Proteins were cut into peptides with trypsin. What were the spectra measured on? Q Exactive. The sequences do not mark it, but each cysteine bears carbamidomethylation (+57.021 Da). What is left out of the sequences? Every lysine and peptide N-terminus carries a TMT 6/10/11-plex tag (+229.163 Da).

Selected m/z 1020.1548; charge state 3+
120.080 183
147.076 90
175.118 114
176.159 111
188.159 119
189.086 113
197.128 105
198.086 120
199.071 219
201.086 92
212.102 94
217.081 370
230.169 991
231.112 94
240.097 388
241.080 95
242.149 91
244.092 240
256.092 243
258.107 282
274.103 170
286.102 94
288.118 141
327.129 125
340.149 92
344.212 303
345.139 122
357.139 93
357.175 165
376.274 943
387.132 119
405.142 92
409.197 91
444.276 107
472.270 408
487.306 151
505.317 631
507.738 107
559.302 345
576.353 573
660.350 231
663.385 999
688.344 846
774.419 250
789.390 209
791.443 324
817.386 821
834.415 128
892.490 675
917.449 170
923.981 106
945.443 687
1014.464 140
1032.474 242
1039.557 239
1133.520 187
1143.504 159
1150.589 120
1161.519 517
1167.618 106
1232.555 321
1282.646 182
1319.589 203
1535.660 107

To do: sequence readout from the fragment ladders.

Charge 3+ and m/z 1020.1548 put the neutral mass of the precursor at 3057.443 Da.

y series, C-terminal end first, starting from the mass of water plus a proton (19.018):
y1 376.274: +357.256 = K(+229.16)
y2 505.317: +129.043 = E
y3 576.353: +71.036 = A
y4 663.385: +87.032 = S
y5 791.443: +128.058 = Q
y6 892.490: +101.047 = T
y7 1039.557: +147.067 = F
y8 1167.618: +128.061 = Q
y9 1282.646: +115.028 = D
End of the y ladder to MH+: 1775.80 = a stretch that the mass alone does not identify

b ions in order from the N-terminus, measured from a proton (1.007):
b1 344.212: +343.205 = N with the terminal +229.16
b2 472.270: +128.058 = Q
b3 559.302: +87.032 = S
b4 688.344: +129.042 = E
b5 817.386: +129.042 = E
b6 945.443: +128.057 = Q
b7 1032.474: +87.031 = S
b8 1161.519: +129.045 = E
b9 1232.555: +71.036 = A
b10 1319.589: +87.034 = S
b12 1535.660: +216.071 = a gap (could be D + T, or E + S, in either order)

Joining the ladders at b 1535.660 and y 1282.646: 241.15 = a gap (could be L/I + Q, in either order)

So far the sequence reads NQSEEQSEAS[216.071][241.15]DQFTQSAEK, with masses in place of the unread parts.

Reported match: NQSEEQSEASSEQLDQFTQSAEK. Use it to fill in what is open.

The gap of 216.071 is SE, calculated 216.075.
The gap of 241.15 is QL, calculated 241.143.
Peptide mass: 3057.442 Da (calculated).

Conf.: very strong
Assignments:
imm F: 120.080
internal-SE-28: 189.086
internal-SE-18: 199.071
internal-EA: 201.086
internal-SE: 217.081
intact tag: 230.169
internal-EQ-18: 240.097
internal-QL: 242.149
internal-DQ: 244.092
internal-EQ: 258.107
internal-SEA: 288.118
internal-QSE-18: 327.129
b1: 344.212
internal-QSE: 345.139
internal-QLD: 357.175
y1: 376.274
a2: 444.276
b2: 472.270
y2-18: 487.306
y2: 505.317
b3: 559.302
y3: 576.353
a4: 660.350
y4: 663.385
b4: 688.344
y5-17: 774.419
a5: 789.390
y5: 791.443
b5: 817.386
y6: 892.490
a6: 917.449
b6: 945.443
b7: 1032.474
y7: 1039.557
a8: 1133.520
b8-18: 1143.504
y8-17: 1150.589
b8: 1161.519
y8: 1167.618
b9: 1232.555
y9: 1282.646
b10: 1319.589
b12: 1535.660